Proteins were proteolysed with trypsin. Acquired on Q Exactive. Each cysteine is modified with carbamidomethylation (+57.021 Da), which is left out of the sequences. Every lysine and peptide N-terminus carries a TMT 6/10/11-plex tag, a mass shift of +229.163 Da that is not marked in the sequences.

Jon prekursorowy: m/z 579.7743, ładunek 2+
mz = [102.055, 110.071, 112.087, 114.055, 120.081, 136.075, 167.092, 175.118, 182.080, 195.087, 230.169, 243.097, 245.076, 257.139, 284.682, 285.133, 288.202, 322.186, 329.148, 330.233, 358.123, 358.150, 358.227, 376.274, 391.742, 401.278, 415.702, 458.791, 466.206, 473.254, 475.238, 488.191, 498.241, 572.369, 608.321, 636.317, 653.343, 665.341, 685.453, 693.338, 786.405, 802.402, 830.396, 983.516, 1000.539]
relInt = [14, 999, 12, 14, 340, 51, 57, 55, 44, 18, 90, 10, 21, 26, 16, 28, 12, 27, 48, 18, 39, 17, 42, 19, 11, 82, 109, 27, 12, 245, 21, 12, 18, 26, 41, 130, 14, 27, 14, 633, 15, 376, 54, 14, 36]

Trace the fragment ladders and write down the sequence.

Given a precursor m/z of 579.7743 and a charge of 2+, the neutral mass equals 1157.534 Da.

y ions: C-terminus first, starting mass water plus a proton (19.018):
y1 182.080: +163.062 = Y
y2 329.148: +147.068 = F
y3 466.206: +137.058 = H
The gap from the last y ion to the whole peptide (MH+) is 692.34, which corresponds to residues not identified by this step

b ions in order from the N-terminus, measured from a proton (1.007):
b1 358.227: +357.220 = Q with the terminal +229.16
b2 473.254: +115.027 = D
b3 636.317: +163.063 = Y
b4 693.338: +57.021 = G
b5 830.396: +137.058 = H
Subtracting water and the last b ion from MH+: 310.13 = a mass that would fit F + Y

The peptide matched here is QDYGHFY; its mass is calculated as 1157.534 Da.

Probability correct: 98%
Fragment matches:
110.071: imm H
120.081: imm F
136.075: imm Y
167.092: internal-GH-CO
182.080: y1
195.087: internal-GH
230.169: cleaved tag
257.139: internal-HF-CO
285.133: internal-HF
329.148: y2
330.233: a1
358.150: internal-YGH
358.227: b1
415.702: b5 2+
466.206: y3
473.254: b2
608.321: a3
636.317: b3
665.341: a4
693.338: b4
802.402: a5
830.396: b5